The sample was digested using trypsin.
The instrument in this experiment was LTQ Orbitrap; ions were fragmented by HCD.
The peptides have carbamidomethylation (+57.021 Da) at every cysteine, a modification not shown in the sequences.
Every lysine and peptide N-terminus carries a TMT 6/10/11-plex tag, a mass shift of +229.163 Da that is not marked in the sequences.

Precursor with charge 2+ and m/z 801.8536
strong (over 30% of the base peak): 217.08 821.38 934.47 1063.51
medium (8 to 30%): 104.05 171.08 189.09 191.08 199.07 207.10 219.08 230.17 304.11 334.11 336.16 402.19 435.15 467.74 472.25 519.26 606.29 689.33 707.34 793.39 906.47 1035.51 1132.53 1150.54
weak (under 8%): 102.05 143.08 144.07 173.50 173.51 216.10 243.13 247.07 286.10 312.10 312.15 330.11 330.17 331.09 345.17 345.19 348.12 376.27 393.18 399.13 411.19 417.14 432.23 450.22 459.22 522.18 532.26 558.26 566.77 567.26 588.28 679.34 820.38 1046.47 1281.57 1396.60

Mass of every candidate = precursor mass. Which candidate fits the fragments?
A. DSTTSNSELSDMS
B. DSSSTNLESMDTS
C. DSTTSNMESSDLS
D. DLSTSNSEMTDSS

B, namely DSSSTNLESMDTS. Counting the matched b and y ions gives 2 for A, 12 for B, 2 for C and 3 for D.

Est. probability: 99%
Peak identities: 821.38 (b6), 1063.51 (b8), 934.47 (b7), 217.08 (int. ES), 707.34 (b5), 606.29 (b4), 1132.53 (b9-H2O), 304.11 (y3-H2O), 1150.54 (b9), 189.09 (y2-H2O), 906.47 (a7), 207.10 (y2), 191.08 (int. SM-CO), 334.11 (int. SMD), 519.26 (b3), 689.33 (b5-H2O), 230.17 (whole tag), 219.08 (int. SM), 104.05 (immonium M), 1035.51 (a8), 435.15 (y4-H2O), 199.07 (int. ES-H2O), 793.39 (a6), 345.19 (b1), 348.12 (int. ESM), 243.13 (int. LE), 247.07 (int. MD), 312.15 (int. LES-H2O), 1396.60 (b11), 679.34 (a5), 432.23 (b2), 330.11 (int. ESM-H2O), 588.28 (b4-H2O), 102.05 (immonium E), 1046.47 (b8-NH3), 522.18 (y5-H2O), 216.10 (int. TN), 1281.57 (b10), 330.17 (int. LES)